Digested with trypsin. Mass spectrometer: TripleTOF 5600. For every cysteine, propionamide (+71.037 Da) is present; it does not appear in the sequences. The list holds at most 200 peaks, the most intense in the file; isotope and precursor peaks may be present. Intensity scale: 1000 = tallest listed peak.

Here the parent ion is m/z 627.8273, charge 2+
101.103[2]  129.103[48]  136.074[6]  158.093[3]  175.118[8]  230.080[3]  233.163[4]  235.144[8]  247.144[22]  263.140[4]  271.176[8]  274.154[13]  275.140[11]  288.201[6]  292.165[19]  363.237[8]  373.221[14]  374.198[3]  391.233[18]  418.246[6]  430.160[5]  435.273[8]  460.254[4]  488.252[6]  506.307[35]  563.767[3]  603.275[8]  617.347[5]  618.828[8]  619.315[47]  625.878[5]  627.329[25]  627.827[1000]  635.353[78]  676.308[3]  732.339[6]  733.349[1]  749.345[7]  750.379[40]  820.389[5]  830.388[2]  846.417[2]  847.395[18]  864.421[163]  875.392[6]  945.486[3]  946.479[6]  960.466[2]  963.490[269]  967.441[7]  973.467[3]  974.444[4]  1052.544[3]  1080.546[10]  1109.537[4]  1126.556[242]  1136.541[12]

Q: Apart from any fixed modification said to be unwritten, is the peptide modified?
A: No.

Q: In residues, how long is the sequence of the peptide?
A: Length: 10 residues.

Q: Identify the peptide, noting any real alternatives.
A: KYVNDEAFIR
Probability: 99%
Could also be: none in contention

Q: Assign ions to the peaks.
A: 136.074 is imm(Y) | 158.093 is y1-NH3 | 175.118 is y1 | 235.144 is internal-YV-CO | 263.140 is internal-YV | 271.176 is y2-NH3 | 274.154 is b2-H2O | 275.140 is b2-NH3 | 288.201 is y2 | 292.165 is b2 | 363.237 is a3 | 373.221 is b3-H2O | 391.233 is b3 | 418.246 is y3-NH3 | 430.160 is internal-NDEA | 435.273 is y3 | 488.252 is b4-NH3 | 506.307 is y4 | 603.275 is b5-NH3 | 617.347 is y5-H2O | 618.828 is parent-H2O^2 | 619.315 is parent-NH3^2 | 627.827 is parent^2 | 635.353 is y5 | 749.345 is b6 | 750.379 is y6 | 820.389 is b7 | 846.417 is y7-H2O | 847.395 is y7-NH3 | 864.421 is y7 | 945.486 is y8-H2O | 946.479 is y8-NH3 | 963.490 is y8 | 967.441 is b8 | 1052.544 is a9 | 1080.546 is b9 | 1109.537 is y9-NH3 | 1126.556 is y9

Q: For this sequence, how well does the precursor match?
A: Using the theoretical m/z of 627.8275, one obtains an error of -0.3 ppm.

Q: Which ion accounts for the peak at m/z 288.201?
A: Ion y2 is the peak at m/z 288.201: the last 2 residues (IR), charge 1+.

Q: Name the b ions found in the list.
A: b2, b3, b6, b7, b8 and b9.

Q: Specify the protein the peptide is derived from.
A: Alpha-1,4 glucan phosphorylase (A0A8C4DX29), residues 524 to 533 (other genes whose proteins hold it: 8).